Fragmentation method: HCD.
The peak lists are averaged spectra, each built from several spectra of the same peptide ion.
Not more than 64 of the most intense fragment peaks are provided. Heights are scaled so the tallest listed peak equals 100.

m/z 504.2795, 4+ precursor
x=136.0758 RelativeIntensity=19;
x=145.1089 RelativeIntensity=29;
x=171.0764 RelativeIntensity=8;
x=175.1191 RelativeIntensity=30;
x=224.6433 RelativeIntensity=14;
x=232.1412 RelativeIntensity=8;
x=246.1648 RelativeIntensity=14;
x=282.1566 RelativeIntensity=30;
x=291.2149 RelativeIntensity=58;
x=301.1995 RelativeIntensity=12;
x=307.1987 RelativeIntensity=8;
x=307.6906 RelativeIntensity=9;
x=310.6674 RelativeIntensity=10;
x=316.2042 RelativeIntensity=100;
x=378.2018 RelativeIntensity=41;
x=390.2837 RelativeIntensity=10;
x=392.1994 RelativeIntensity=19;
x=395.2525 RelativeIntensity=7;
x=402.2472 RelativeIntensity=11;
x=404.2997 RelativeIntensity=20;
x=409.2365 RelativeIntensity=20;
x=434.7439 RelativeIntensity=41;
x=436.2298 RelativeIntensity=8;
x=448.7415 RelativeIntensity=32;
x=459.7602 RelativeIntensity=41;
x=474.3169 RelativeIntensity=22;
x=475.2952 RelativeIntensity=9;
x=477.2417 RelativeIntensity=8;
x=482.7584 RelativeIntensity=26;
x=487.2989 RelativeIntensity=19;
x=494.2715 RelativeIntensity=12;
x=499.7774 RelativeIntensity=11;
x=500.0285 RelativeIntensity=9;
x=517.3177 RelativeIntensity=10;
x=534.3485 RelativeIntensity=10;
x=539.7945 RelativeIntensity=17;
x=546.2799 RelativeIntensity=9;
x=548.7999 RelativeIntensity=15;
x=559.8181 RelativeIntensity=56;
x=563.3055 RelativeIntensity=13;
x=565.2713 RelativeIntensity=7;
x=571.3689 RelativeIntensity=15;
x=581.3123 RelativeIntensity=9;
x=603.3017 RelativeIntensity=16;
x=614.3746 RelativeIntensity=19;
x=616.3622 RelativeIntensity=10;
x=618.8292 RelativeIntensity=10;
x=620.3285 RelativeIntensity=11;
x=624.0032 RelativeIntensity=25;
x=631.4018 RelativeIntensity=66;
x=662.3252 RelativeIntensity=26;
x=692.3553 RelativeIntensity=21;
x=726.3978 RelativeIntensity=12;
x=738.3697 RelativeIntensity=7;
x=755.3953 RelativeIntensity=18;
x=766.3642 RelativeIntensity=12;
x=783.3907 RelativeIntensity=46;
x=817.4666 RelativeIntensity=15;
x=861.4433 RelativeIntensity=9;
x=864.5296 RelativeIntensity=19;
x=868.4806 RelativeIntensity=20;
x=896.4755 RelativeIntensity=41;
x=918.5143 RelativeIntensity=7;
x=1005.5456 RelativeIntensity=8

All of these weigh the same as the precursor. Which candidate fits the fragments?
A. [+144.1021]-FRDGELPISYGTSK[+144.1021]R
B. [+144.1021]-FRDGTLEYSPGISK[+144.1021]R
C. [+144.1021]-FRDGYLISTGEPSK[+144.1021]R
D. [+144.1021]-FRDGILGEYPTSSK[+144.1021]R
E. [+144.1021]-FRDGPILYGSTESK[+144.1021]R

Result: C, [+144.1021]-FRDGYLISTGEPSK[+144.1021]R.

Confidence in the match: 99%
Identified fragments:
136.0758	imm. Y
145.1089	intact tag
175.1191	y1
224.6433	b2^2
282.1566	b3^2
307.1987	y4-18^2
307.6906	y4-17^2
310.6674	b4^2
316.2042	y4^2
392.1994	b5^2
409.2365	y6^2
448.7415	b6^2
459.7602	y7^2
494.2715	y8-18^2
499.7774	precursor-18^4
500.0285	precursor-17^4
517.3177	y3-17
534.3485	y3
539.7945	b8-18^2
546.2799	b3-17
548.7999	b8^2
559.8181	y9^2
563.3055	b3
603.3017	b4-17
614.3746	y4-17
616.3622	y10^2
618.8292	b10-18^2
620.3285	b4
631.4018	y4
692.3553	b11^2
726.3978	y12^2
755.3953	a5
766.3642	b5-17
783.3907	b5
817.4666	y6
868.4806	a6
896.4755	b6
918.5143	y7
1005.5456	y8